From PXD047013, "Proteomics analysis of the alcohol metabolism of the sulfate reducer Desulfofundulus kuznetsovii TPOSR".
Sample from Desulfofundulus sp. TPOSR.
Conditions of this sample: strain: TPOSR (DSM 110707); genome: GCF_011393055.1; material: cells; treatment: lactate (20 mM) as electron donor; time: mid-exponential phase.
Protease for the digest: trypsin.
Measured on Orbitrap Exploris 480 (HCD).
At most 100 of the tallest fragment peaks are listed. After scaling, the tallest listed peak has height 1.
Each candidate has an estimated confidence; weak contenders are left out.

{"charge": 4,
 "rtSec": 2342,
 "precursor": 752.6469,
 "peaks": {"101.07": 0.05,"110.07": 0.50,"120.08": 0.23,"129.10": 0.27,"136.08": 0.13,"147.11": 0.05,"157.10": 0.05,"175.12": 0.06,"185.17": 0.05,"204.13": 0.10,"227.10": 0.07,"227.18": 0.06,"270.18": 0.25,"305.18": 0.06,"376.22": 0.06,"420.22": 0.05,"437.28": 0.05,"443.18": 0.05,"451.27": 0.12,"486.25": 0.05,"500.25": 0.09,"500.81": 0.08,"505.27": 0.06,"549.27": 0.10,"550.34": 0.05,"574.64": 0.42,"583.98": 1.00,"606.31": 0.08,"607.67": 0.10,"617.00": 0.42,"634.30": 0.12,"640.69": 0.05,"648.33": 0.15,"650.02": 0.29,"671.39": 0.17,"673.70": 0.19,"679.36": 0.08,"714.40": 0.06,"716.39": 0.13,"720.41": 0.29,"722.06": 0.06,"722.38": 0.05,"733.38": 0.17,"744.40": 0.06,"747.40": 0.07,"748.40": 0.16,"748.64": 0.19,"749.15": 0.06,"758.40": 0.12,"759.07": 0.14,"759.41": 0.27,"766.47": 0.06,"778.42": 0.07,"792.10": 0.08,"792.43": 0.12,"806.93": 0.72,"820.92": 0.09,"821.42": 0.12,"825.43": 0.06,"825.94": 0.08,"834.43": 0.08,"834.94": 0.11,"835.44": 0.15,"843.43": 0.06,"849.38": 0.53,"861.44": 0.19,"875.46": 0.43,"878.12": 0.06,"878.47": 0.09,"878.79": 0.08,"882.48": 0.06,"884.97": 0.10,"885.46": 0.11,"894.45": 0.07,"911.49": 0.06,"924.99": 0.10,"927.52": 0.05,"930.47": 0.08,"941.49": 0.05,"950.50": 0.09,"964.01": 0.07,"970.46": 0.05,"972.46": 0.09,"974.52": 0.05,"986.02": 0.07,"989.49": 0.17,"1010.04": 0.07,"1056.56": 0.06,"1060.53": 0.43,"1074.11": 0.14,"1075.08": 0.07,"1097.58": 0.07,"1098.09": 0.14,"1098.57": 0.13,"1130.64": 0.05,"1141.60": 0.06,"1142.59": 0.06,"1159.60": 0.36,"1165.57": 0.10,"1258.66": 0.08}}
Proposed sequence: RVEDSFDPIRLGGIGHVVAQQVEEATGK, firm, 99%
Formula: C130H211N39O43
Calculated mass: 3006.5523 Da
Precursor error: +2.1 ppm
Backbone bonds with an ion: 16 of 27
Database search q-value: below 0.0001
Observed mass: 3006.558 Da
Residues the ladder does not order: R1-D4, S5-D7, P8-I14
Peak identities:
101.07,Imm-Q
110.07,Imm-H
120.08,Imm-F
129.10,y1-H2O
147.11,y1
204.13,y2
270.18,int. VVA
305.18,y3
376.22,y4
486.25,y9-H2O++
500.25,b4
505.27,y5
583.98,b16+++
617.00,b17+++
634.30,y6
650.02,b18+++
673.70,b19+++
716.39,b20+++
720.41,y21+++
733.38,y7
748.40,parent-NH3++++
748.64,parent-NH3++++ isotope
759.07,b21+++
759.41,b21+++ isotope
778.42,b14++
792.10,b22+++
792.43,b22+++ isotope
806.93,b15++
843.43,y8-H2O
849.38,b7
861.44,y8
875.46,b16++
878.12,b24+++
924.99,b17++
972.46,y9-NH3
974.52,b18++
989.49,y9
1010.04,b19++
1060.53,y10
1141.60,y11-H2O
1142.59,y11-NH3
1159.60,y11
1258.66,y12